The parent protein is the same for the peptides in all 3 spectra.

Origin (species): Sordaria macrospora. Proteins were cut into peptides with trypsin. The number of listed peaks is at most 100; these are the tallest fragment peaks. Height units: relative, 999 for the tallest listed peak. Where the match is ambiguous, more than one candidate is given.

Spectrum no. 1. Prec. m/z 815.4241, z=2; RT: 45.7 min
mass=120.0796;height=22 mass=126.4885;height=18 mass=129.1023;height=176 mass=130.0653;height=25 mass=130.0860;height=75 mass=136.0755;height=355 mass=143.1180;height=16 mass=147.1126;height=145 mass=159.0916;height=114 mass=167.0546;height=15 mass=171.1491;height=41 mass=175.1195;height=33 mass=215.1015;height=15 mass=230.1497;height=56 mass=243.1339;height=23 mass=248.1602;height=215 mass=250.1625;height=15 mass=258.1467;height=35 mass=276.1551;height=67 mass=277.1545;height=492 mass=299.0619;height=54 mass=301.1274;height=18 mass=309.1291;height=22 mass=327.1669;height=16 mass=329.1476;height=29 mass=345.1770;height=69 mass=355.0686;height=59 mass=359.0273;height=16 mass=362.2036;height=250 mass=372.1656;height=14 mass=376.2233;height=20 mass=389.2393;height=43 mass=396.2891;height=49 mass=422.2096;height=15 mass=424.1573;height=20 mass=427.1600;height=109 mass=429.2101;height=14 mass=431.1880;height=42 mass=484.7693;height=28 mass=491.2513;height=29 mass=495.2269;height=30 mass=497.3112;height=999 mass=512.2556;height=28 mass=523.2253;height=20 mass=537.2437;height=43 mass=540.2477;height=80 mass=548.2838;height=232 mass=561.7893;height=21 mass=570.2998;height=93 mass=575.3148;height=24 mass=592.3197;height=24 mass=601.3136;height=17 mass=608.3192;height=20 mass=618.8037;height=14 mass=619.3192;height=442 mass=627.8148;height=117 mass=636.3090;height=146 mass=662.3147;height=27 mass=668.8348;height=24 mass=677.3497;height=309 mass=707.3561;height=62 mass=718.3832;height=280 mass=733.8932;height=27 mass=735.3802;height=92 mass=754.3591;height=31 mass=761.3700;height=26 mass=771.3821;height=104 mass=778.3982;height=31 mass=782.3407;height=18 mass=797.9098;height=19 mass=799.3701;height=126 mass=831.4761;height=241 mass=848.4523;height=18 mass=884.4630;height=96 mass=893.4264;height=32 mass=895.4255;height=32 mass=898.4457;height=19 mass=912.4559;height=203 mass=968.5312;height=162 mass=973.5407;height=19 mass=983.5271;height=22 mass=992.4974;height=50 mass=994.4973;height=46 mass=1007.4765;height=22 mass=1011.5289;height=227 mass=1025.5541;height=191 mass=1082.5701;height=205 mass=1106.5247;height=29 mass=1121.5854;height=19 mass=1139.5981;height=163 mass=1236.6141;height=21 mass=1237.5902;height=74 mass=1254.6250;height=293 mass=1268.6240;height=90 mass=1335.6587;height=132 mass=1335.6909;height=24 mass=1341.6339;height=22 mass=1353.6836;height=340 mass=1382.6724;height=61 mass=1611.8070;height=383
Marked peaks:
| m/z | ion |
|---|---|
| 147.1126 | y1 +K |
| 248.1602 | y2 +T |
| 362.2036 | y3 +N |
| 548.2838 | y4 +W |
| 619.3192 | y5 +A |
| 718.3832 | y6 +V |
| 831.4761 | y7 +L |
| 968.5312 | y8 +H |
| 484.7693 | y8²⁺ |
| 1025.5541 | y9 +G |
| 1139.5981 | y10 +N |
| 570.2998 | y10²⁺ |
| 1254.6250 | y11 +D |
| 627.8148 | y11²⁺ |
| 1353.6836 | y12 +V |
| 677.3497 | y12²⁺ |
| 733.8932 | y13²⁺ +I |
| 277.1545 | b2 +YI |
| 376.2233 | b3 +V |
| 491.2513 | b4 +D |
| 662.3147 | b6 +NG |
| 799.3701 | b7 +H |
| 912.4559 | b8 +L |
| 1011.5289 | b9 +V |
| 1082.5701 | b10 +A |
| 1382.6724 | b12 +WN |
| 129.1023 | y1-H2O |
| 130.0860 | y1-NH3 |
| 230.1497 | y2-H2O |
| 345.1770 | y3-NH3 |
| 601.3136 | y5-H2O |
| 1121.5854 | y10-H2O |
| 561.7893 | y10-NH3²⁺ |
| 1236.6141 | y11-H2O |
| 1237.5902 | y11-NH3 |
| 618.8037 | y11-H2O²⁺ |
| 1335.6909 | y12-H2O |
| 668.8348 | y12-NH3²⁺ |
| 782.3407 | b7-NH3 |
| 895.4255 | b8-NH3 |
| 994.4973 | b9-NH3 |
| 771.3821 | a7 |
| 884.4630 | a8 |
| 983.5271 | a9 |
| 215.1015 | internal VD |
| 301.1274 | internal WN |
| 309.1291 | internal NGH |
| 329.1476 | internal VDN |
| 372.1656 | internal AWN |
| 424.1573 | internal DNGH |
| 136.0755 | imm. Y |
| 159.0916 | imm. W |
Peptide: YIVDNGHLVAWNTK [confident, 99%]

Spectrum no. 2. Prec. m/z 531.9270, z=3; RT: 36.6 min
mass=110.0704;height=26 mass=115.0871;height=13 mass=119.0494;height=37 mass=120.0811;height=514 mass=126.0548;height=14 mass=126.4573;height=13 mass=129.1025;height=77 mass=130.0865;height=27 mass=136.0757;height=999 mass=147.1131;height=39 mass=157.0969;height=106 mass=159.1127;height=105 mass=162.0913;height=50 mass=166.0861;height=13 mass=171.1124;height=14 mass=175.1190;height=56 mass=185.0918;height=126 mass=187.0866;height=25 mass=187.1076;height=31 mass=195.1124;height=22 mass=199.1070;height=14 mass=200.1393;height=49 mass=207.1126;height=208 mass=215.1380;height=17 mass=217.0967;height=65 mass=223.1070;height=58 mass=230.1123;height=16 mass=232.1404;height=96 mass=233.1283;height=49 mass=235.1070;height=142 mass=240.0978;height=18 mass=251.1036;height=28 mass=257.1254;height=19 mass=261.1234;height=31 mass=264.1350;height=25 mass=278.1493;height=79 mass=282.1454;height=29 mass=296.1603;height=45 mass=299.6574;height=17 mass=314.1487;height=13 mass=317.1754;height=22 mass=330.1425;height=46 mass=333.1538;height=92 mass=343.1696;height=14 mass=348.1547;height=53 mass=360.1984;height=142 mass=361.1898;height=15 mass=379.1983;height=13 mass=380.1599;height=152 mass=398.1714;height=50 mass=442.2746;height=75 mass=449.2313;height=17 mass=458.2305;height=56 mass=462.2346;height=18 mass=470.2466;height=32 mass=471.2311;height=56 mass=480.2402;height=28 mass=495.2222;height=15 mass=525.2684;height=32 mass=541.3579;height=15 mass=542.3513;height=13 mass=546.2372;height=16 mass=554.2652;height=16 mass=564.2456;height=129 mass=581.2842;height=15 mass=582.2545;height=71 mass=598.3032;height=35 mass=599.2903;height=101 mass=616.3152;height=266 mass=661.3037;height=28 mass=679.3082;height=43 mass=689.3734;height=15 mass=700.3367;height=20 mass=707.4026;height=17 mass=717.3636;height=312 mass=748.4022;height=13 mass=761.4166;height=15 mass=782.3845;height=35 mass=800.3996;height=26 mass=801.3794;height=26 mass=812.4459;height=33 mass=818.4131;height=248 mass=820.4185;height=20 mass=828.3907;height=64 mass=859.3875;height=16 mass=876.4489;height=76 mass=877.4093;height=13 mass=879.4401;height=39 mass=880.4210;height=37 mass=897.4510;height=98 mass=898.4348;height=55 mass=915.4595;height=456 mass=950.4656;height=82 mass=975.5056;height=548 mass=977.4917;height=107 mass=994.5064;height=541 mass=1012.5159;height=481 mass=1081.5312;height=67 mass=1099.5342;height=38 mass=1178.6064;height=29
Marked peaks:
| m/z | ion |
|---|---|
| 175.1190 | y1 +R |
| 232.1404 | y2 +G |
| 360.1984 | y3 +Q |
| 616.3152 | y5 +QQ |
| 717.3636 | y6 +T |
| 818.4131 | y7 +T |
| 915.4595 | y8 +P |
| 458.2305 | y8²⁺ |
| 1012.5159 | y9 +P |
| 235.1070 | b2 +FS |
| 398.1714 | b3 +Y |
| 495.2222 | b4 +P |
| 582.2545 | b5 +S |
| 679.3082 | b6 +P |
| 877.4093 | b8 +PT |
| 343.1696 | y3-NH3 |
| 470.2466 | y4-H2O |
| 471.2311 | y4-NH3 |
| 599.2903 | y5-NH3 |
| 700.3367 | y6-NH3 |
| 800.3996 | y7-H2O |
| 801.3794 | y7-NH3 |
| 897.4510 | y8-H2O |
| 898.4348 | y8-NH3 |
| 449.2313 | y8-H2O²⁺ |
| 994.5064 | y9-H2O |
| 1081.5312 | y10-H2O |
| 217.0967 | b2-H2O |
| 380.1599 | b3-H2O |
| 564.2456 | b5-H2O |
| 661.3037 | b6-H2O |
| 859.3875 | b8-H2O |
| 207.1126 | a2 |
| 157.0969 | internal PS-CO |
| 171.1124 | internal PT-CO |
| 185.0918 | internal PS |
| 195.1124 | internal PP |
| 199.1070 | internal PT |
| 223.1070 | internal SY-CO |
| 230.1123 | internal TQ |
| 233.1283 | internal YP-CO |
| 251.1036 | internal SY |
| 257.1254 | internal QQ |
| 261.1234 | internal YP |
| 264.1350 | internal PSP-H2O |
| 278.1493 | internal PPT-H2O |
| 282.1454 | internal PSP |
| 296.1603 | internal PPT |
| 330.1425 | internal SYP-H2O |
| 348.1547 | internal SYP |
| 379.1983 | internal PSPP |
| 525.2684 | internal PPTTQ |
| 120.0811 | imm. F |
| 136.0757 | imm. Y |
Peptide: FSYPSPPTTQQQGR [confident, 99%]

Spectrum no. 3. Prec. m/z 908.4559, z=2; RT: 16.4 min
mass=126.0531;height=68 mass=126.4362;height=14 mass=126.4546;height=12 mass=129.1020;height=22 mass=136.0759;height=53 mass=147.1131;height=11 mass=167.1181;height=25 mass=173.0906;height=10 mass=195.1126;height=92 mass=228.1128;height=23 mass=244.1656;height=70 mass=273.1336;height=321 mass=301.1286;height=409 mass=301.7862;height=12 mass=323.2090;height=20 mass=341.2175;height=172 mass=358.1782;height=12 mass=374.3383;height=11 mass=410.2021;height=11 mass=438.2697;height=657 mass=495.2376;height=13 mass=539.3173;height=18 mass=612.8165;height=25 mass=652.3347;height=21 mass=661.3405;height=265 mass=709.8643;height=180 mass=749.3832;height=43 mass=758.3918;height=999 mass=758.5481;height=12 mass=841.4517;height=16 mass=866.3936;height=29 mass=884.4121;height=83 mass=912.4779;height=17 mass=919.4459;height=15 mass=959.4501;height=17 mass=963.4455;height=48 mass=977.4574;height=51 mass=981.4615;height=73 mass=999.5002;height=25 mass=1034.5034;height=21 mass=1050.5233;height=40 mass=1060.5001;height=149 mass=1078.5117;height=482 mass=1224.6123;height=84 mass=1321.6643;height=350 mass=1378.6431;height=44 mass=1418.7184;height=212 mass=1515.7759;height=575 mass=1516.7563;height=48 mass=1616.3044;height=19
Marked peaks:
| m/z | ion |
|---|---|
| 147.1131 | y1 +K |
| 244.1656 | y2 +P |
| 341.2175 | y3 +P |
| 438.2697 | y4 +P |
| 539.3173 | y5 +T |
| 841.4517 | y9 |
| 912.4779 | y10 +A |
| 999.5002 | y11 +S |
| 1224.6123 | y13 +PQ |
| 612.8165 | y13²⁺ |
| 1321.6643 | y14 +P |
| 661.3405 | y14²⁺ |
| 1418.7184 | y15 +P |
| 709.8643 | y15²⁺ |
| 1515.7759 | y16 +P |
| 758.3918 | y16²⁺ |
| 301.1286 | b2 +HY |
| 495.2376 | b4 +PP |
| 1378.6431 | b14 |
| 129.1020 | y1-H2O |
| 323.2090 | y3-H2O |
| 652.3347 | y14-H2O²⁺ |
| 749.3832 | y16-H2O²⁺ |
| 273.1336 | a2 |
| 167.1181 | internal PP-CO |
| 173.0906 | internal AT |
| 195.1126 | internal PP |
| 358.1782 | internal YPP |
| 410.2021 | internal PPQS |
| 136.0759 | imm. Y |
Peptide: HYPPPPQSAGSSATPPPK [confident, 99%]

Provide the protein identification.
Altered inheritance of mitochondria protein 24, mitochondrial (SMACR_08357, A0A8S8ZPK5).

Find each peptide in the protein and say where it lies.
FSYPSPPTTQQQGR (35-48), HYPPPPQSAGSSATPPPK (49-66), YIVDNGHLVAWNTK (395-408).

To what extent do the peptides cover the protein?
Sequence coverage: 46/460 residues, 10%.